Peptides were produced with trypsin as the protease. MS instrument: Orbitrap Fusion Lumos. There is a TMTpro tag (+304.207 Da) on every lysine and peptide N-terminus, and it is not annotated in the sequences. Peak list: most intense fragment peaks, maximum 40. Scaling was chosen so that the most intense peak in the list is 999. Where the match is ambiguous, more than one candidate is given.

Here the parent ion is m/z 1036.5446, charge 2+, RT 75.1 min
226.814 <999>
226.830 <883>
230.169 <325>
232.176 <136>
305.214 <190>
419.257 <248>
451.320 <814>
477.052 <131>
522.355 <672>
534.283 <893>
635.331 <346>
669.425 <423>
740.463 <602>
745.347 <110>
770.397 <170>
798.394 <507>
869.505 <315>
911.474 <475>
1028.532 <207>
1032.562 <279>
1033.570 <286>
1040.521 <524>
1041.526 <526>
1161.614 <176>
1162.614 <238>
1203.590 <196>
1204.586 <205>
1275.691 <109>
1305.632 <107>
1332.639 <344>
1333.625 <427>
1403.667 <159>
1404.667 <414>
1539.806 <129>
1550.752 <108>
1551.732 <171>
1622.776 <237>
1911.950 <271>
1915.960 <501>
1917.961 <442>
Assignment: NDTYLEYEAFAK
Match probability: 99%
Calculated monoisotopic mass: 2071.0759 Da
Share of listed intensity explained: 60%
Bonds covered: 11 of 11
Peak identities: {"whole tag": 305.214, "b1": 419.257, "y1": 451.320, "y2": 522.355, "b2": 534.283, "b3": 635.331, "y3": 669.425, "y4": 740.463, "a4": 770.397, "b4": 798.394, "y5": 869.505, "b5": 911.474, "y6": 1032.562, "y6 M+1": 1033.570, "b6": 1040.521, "b6 M+1": 1041.526, "y7": 1161.614, "y7 M+1": 1162.614, "b7": 1203.590, "b7 M+1": 1204.586, "b8": 1332.639, "b9": 1403.667}